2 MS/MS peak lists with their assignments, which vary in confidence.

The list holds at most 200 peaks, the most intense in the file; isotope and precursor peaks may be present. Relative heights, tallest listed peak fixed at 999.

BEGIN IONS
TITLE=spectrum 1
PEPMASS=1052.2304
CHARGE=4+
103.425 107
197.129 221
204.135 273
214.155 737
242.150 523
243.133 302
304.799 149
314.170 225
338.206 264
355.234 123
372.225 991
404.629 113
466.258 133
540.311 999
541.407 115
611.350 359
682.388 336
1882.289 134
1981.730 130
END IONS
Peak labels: y6 = 540.311, y4 = 372.225, a2 = 214.155, b2 = 242.150, y7 = 611.350, y8 = 682.388, internal LE = 243.133, y2 = 204.135, b3-NH3 = 338.206, internal LEA = 314.170, b4-H2O = 466.258, b3 = 355.234
Leading candidate: QLLEAESEDAIIDIINQHDKDDDEEEEEEEAAPAPAGK
Confidence: weak, 60%
Could also be: none

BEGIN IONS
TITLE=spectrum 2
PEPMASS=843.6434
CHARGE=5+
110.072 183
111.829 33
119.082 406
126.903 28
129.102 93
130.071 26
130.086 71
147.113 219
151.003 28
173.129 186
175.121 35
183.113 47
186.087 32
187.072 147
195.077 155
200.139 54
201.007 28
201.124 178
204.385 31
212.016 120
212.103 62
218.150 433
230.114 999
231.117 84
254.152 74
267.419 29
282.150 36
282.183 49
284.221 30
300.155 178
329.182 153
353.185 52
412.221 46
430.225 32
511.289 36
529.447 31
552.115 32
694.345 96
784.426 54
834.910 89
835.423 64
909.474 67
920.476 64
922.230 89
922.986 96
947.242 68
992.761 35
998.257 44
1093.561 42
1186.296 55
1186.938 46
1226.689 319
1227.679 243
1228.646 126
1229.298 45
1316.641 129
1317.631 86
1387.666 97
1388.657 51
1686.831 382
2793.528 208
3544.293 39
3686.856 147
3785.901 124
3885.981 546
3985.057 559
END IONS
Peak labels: b2 = 230.114, y34 = 3985.057, y33 = 3885.981, y10 = 1226.689, y24 = 2793.528, internal VT-CO = 173.129, immonium H = 110.072, internal VT = 201.124, internal IDA = 300.155, b3 = 329.182, internal DA = 187.072, b2 iso1 = 231.117, b2-H2O = 212.103, y30+++ = 1186.296, internal VT-H2O = 183.113, b4-H2O = 412.221, y31+++ = 1229.298, b19++ = 1093.561, b5-H2O = 511.289, y1 = 175.121, b4 = 430.225
Leading candidate: TQVTVEYDENNKPVRIDAIVISTQHHPEITLEQIQR
Confidence: strong, 90%
Could also be: none

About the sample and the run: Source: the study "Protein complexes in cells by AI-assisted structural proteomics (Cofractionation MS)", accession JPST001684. Source organism: Bacillus subtilis subsp. subtilis str. 168. Enzymatic digestion was performed using trypsin. For these measurements the instrument was Q Exactive.